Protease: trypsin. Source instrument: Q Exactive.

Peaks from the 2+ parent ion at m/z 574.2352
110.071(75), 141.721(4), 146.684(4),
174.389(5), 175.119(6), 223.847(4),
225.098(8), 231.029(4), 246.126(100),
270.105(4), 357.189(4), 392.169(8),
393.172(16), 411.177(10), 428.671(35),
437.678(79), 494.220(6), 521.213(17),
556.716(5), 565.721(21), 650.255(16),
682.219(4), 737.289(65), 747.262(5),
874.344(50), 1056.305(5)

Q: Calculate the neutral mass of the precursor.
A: First m/z − 1.00728, then × 2: 1146.456 Da.

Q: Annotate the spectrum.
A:
175.12	y1+
392.17	y3+
521.21	y4+
650.26	y5+
737.29	y6+
874.34	y7+
437.68	y7++
494.22	y8++
411.18	b3+
428.67	y7-H2O++
393.17	b3-H2O+
246.13	a2+
565.72	parent-NH3++
225.10	int HS
110.07	imm. H

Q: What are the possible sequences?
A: C(cam)IHSEEGC(cam)R
Probability: 99%